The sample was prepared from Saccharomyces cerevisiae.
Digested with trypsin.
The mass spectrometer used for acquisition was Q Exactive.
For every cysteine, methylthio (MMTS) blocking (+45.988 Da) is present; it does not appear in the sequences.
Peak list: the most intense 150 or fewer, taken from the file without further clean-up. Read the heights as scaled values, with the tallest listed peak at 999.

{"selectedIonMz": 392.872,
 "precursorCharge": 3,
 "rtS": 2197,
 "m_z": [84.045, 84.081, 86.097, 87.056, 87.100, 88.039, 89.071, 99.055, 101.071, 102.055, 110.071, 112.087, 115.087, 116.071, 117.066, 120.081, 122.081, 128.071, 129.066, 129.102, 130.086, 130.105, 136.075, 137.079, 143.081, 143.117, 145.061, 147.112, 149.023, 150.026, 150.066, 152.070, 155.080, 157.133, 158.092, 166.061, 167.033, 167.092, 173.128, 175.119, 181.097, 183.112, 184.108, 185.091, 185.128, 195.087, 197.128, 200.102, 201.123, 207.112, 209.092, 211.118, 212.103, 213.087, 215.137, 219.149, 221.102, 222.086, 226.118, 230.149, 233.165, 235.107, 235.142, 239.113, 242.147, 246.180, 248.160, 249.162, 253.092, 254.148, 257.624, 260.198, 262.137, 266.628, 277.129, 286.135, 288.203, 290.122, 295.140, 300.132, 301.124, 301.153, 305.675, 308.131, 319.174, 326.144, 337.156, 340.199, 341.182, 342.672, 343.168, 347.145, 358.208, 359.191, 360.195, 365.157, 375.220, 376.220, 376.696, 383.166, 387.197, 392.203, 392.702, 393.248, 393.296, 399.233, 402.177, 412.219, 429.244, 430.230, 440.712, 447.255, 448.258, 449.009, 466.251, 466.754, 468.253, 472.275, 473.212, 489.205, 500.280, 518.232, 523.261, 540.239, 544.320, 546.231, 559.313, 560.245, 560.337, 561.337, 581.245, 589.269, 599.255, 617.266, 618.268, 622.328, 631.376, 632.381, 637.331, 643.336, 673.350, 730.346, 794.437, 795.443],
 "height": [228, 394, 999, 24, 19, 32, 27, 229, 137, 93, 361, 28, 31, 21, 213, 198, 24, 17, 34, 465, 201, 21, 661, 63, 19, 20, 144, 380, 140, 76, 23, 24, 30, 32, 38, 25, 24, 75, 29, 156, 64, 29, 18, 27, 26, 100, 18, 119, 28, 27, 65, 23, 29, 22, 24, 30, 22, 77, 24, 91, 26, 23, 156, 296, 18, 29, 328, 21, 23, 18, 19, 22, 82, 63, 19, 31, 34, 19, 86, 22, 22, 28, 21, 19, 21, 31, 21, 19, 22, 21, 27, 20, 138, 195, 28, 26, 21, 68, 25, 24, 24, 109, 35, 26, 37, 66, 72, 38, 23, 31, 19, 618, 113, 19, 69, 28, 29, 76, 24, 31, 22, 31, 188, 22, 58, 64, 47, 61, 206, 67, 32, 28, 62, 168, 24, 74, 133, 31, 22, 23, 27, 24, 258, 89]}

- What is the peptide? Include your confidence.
  1. GSTHYALAQTK - very high, 99%

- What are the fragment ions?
  84.045 Imm-Q-NH3
84.081 Imm-K-NH3
86.097 Imm-L/I
87.100 Imm-L/I isotope
101.071 Imm-Q
110.071 Imm-H
116.071 y2-NH3++
117.066 a2
129.102 y1-H2O
130.086 y1-NH3
130.105 y1-H2O isotope
136.075 Imm-Y
137.079 Imm-Y isotope
145.061 b2
147.112 y1
157.133 int(AL-CO)
185.128 int(AL)
200.102 int(AQ)
207.112 int(YA-CO)
211.118 int(TH-CO)
221.102 int(TH-H2O)
230.149 y2-H2O
235.107 int(YA)
239.113 int(TH)
248.160 y2
249.162 y2 isotope
300.132 b6-H2O++
326.144 int(STH)
358.208 y3-H2O
359.191 y3-NH3
360.195 y3-NH3 isotope
365.157 b4-H2O
376.220 y3
383.166 b4
387.197 prec-NH3+++
402.177 int(THY)
429.244 y4-H2O
430.230 y4-NH3
447.255 y4
448.258 y4 isotope
466.251 y8++
466.754 y8++ isotope
473.212 int(THYA)
489.205 int(STHY)
518.232 a5
546.231 b5
560.337 y5
561.337 y5 isotope
589.269 a6
599.255 b6-H2O
617.266 b6
618.268 b6 isotope
631.376 y6
632.381 y6 isotope
730.346 b7
794.437 y7
795.443 y7 isotope

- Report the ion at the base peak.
  m/z 86.097 is assigned as Imm-L/I, that is, the immonium ion of leucine or isoleucine.

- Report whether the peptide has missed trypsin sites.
  The peptide contains none.

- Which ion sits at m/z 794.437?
  m/z 794.437 is identified as y7, representing the last 7 residues (YALAQTK), charge 1+.

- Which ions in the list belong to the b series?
  b2, b4, b5, b6 and b7.